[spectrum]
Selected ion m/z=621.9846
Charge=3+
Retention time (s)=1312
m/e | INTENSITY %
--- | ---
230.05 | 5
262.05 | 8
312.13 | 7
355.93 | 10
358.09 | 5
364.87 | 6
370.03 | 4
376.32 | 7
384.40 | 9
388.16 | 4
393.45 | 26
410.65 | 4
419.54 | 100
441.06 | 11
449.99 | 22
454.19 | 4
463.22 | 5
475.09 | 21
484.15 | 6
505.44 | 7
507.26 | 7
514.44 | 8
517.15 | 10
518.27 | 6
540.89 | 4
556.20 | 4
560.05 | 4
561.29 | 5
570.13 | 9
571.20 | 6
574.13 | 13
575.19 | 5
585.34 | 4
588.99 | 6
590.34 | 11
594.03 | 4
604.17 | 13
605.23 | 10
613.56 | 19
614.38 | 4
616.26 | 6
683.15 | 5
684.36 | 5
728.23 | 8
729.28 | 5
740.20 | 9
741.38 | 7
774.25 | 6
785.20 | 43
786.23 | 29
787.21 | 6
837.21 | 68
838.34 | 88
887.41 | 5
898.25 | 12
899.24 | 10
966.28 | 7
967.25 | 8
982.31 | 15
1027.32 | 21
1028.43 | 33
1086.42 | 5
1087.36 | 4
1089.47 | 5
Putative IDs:
1. (tmt)-SAEGPGGLEPGLEEHR [99%]
PTMs: a TMT 6/10/11-plex tag on the N-terminus | Formula: C76[13C]4H127N22[15N]O28 | Backbone bonds with an ion: 13 of 15 | From protein: Protein FAM171A2 (FAM171A2, A8MVW0) | Protein positions: 446-461 | Protein's organism: Homo sapiens | Order not fixed by the main ion series: P5-G6, H15-R16
Fragment ions: 312.13 = y2; 388.16 = b2; 419.54 = y7++; 441.06 = y3; 449.99 = y13+++ or b8++; 475.09 = y8-NH3++ or y8-H2O++; 517.15 = b3; 556.20 = b4-H2O; 570.13 = y4; 574.13 = b4; 575.19 = b4 isotope; 683.15 = y5; 728.23 = b6; 729.28 = b6 isotope; 740.20 = y6; 774.25 = y15++; 785.20 = b7; 786.23 = b7 isotope; 837.21 = y7; 898.25 = b8; 966.28 = y8; 1027.32 = b9

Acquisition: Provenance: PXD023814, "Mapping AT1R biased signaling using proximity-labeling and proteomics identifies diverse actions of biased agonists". Organism of origin: Homo sapiens. Recorded for this sample: material: cells (streptavidin-enriched proximity-labeled proteins); genotype: doxycycline-inducible AT1R-APEX overexpression; extract: biotin-streptavidin enrichment; method: TMT multiplexed labeling, Orbitrap. enzyme=trypsin. Frag. method: CID. Fragment tolerance: 0.5 m/z.